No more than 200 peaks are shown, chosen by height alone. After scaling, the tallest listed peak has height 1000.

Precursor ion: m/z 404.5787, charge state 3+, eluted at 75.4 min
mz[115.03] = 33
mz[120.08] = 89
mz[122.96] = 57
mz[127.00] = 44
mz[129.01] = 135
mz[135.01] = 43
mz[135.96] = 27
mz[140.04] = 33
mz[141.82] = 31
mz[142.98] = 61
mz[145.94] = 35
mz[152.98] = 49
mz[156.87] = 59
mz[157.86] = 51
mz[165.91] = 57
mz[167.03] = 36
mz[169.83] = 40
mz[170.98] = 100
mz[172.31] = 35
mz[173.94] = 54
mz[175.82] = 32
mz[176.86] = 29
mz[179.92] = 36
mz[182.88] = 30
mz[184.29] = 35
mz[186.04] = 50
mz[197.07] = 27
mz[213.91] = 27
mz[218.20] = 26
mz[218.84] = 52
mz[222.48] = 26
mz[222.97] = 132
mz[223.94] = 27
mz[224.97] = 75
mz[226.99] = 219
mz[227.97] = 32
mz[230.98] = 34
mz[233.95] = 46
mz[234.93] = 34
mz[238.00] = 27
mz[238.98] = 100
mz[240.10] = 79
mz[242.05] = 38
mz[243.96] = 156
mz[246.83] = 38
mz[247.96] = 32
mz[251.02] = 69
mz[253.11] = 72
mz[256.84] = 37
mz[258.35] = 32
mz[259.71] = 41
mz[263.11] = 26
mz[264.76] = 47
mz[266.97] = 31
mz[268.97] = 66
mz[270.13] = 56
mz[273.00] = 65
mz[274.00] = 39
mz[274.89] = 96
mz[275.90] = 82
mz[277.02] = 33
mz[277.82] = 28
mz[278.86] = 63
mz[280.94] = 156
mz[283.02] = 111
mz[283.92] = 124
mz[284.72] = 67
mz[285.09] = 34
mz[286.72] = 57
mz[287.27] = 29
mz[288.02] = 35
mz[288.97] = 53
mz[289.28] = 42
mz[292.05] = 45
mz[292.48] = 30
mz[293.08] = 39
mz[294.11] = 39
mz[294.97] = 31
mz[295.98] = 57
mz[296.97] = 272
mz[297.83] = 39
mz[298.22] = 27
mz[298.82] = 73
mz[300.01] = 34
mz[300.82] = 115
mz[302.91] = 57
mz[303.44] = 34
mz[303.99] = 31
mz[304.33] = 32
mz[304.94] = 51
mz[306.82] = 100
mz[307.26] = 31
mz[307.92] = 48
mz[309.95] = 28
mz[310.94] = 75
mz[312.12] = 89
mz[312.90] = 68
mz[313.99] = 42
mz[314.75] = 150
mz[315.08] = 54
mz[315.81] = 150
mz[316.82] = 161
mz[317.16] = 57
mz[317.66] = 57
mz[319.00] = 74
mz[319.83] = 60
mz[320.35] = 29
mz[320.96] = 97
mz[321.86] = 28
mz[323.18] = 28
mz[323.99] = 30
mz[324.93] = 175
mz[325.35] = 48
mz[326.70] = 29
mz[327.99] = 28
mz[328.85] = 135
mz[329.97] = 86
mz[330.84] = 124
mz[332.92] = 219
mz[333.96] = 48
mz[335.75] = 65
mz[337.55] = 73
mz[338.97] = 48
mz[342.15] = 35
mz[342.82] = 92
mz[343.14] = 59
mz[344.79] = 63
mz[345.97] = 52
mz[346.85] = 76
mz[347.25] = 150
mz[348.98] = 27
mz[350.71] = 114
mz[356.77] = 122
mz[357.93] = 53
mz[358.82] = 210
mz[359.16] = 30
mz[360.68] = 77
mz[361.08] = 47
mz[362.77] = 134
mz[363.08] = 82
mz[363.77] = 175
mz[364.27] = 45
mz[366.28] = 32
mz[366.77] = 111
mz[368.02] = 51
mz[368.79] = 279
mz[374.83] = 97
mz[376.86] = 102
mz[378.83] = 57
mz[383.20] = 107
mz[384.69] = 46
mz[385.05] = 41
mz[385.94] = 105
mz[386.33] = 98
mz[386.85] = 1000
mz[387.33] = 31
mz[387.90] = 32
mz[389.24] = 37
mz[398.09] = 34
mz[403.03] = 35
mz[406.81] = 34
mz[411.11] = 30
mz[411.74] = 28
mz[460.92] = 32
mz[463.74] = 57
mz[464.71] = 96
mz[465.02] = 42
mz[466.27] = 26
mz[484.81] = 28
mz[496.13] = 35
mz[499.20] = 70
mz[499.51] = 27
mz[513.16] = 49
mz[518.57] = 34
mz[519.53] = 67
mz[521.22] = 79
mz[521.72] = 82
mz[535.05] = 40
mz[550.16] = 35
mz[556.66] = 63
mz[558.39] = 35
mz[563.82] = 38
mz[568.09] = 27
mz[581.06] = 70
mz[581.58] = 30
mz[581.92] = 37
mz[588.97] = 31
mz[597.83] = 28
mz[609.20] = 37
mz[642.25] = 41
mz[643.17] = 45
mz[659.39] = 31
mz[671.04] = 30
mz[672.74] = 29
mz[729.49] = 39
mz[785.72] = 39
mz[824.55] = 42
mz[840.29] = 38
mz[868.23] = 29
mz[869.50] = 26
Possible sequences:
* VALGVLVDRGGR 99%
Mods: none; Monoisotopic mass: 1210.7146 Da; Precursor error: -0.3 ppm; Explained intensity: 11%; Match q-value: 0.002; Protein match: Bifunctional pyr operon transcriptional regulator/uracil phosphoribosyltransferase PyrR (pyrR, Q0K7N1); Location: 121-132; Measured neutral mass: 1210.714 Da
Interpreted peaks: [(280.94, "y5^2+"), (659.39, "y6"), (386.85, "y7^2+"), (464.71, "y9^2+"), (521.72, "y10^2+"), (170.98, "b2")]

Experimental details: The sample under study is from Cupriavidus necator H16. Cupriavidus necator was grown in bioreactors on different H2:CO2 gas ratios (1:1, 3:1, 8:1) to study single cell protein and PHB production. Cell pellets were sampled on days 0, 1 and 7 for label-free proteomics to compare protein expression across gas ratios and time. Recorded for this sample: strain: H16 (ATCC 17699); material: cell pellet; medium: defined minimal medium DSM 55 modified. Protein cleavage by trypsin. Data were collected on Orbitrap Fusion Lumos. Expect fragment mass errors of up to 0.5 m/z.